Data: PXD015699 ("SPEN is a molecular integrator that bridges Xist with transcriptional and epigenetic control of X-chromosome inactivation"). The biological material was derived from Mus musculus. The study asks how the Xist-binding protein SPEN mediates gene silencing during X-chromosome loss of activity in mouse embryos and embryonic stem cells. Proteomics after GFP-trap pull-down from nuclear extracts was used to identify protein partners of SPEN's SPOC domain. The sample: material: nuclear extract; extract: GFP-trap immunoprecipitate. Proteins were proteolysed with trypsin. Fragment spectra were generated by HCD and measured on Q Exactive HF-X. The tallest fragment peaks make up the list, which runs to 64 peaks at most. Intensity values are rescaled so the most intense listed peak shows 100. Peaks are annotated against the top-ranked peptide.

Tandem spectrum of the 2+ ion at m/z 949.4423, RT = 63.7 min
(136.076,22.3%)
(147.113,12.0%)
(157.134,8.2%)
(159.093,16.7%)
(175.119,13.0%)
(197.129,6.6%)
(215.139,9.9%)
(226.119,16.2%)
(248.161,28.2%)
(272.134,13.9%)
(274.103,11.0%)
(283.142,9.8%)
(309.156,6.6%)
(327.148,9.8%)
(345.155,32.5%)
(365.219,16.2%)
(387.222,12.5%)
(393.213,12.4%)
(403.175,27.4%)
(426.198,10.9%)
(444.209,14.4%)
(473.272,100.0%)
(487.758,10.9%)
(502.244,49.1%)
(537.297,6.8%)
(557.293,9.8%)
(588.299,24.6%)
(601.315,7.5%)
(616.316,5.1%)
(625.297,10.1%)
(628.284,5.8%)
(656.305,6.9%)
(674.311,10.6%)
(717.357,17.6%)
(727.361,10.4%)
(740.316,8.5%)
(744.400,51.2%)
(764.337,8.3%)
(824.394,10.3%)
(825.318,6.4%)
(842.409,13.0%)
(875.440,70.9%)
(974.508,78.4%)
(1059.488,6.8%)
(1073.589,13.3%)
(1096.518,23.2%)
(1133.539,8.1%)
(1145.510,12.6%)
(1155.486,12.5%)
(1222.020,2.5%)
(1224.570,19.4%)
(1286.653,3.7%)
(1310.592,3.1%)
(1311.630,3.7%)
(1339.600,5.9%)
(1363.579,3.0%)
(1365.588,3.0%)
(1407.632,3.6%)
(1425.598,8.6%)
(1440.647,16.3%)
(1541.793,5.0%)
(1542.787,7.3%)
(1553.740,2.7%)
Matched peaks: 147.113 y(1)+, 248.161 y(2)+, 473.272 y(4)+, 588.299 y(5)+, 744.400 y(6)+, 875.440 y(7)+, 974.508 y(8)+, 487.758 y(8)++, 537.297 y(9)++, 1224.570 y(10)+, 1339.600 y(11)+, 1440.647 y(12)+, 1553.740 y(13)+, 345.155 b(3)+, 674.311 b(6)+, 1310.592 b(11)+, 327.148 b(3)-H2O+, 656.305 b(6)-H2O+, 197.129 int. TL-H2O, 215.139 int. TL, 226.119 int. PQ, 272.134 int. RD, 403.175 int. MRD, 502.244 int. VMRD, 159.093 W immonium
Sequence: WGTLTDC(triox)VVMRDPQTK
Match probability: 90%
Alternative assignments: none found
PTMs: trioxidation on C7
Molecular formula: C79H128N22O28S2
Theoretical neutral mass: 1896.8710 Da
Backbone bonds with an ion: 12 of 15
Precursor neutral mass: 1896.870 Da
Order not fixed by the main ion series: W1-T3, P13-Q14